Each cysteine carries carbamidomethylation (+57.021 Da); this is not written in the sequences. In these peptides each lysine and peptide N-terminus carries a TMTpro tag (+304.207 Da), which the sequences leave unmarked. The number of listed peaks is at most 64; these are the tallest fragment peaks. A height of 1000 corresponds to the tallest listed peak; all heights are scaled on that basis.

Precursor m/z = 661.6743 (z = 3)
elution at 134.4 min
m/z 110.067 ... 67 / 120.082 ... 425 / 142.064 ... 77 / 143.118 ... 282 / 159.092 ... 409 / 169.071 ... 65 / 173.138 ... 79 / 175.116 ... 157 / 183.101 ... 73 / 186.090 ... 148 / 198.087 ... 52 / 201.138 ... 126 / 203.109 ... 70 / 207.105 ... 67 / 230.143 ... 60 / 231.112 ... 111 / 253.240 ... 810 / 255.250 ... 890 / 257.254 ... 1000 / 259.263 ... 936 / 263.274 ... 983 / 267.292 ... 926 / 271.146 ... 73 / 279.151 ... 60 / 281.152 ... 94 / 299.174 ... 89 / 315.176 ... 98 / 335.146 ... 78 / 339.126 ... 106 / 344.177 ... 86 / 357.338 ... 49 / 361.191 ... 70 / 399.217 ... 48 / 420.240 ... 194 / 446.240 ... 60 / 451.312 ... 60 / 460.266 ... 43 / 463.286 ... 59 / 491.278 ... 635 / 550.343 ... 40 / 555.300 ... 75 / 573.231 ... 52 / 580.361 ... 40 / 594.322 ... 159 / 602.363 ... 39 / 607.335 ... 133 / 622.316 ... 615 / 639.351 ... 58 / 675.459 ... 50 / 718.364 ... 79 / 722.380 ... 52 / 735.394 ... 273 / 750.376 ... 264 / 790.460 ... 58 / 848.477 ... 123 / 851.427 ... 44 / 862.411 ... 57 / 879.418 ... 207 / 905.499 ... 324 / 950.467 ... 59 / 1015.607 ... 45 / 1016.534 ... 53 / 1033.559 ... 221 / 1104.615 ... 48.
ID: DAMQEAQGLQFVWR
Posterior probability: 0.99
Close rivals: nothing close
Modifications: only the fixed ones; Formula: C82[13C]7H136N22[15N]2O25S; Calculated monoisotopic mass: 1982.0005 Da; Precursor mass error: +0.3 ppm; Intensity explained: 35%
Fragment annotation: 175.116: y1, 460.266: y3, 607.335: y4, 735.394: y5, 848.477: y6, 905.499: y7, 1033.559: y8, 420.240: b1, 491.278: b2, 622.316: b3, 750.376: b4, 879.418: b5, 718.364: y5-NH3, 1016.534: y8-NH3, 463.286: a2, 594.322: a3, 722.380: a4, 851.427: a5, 446.240: int. GLQF, 120.082: imm(F), 159.092: imm(W)

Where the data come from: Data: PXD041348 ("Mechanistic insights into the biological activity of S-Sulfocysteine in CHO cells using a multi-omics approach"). The sample material stems from Cricetulus griseus. Sample conditions: run type: fraction series; strain: CHO-K1 GS; material: cells; extract: tryptic peptides, high pH reversed-phase fraction; fraction: fraction 3. The digest was prepared with trypsin. What were the spectra measured on? timsTOF Pro.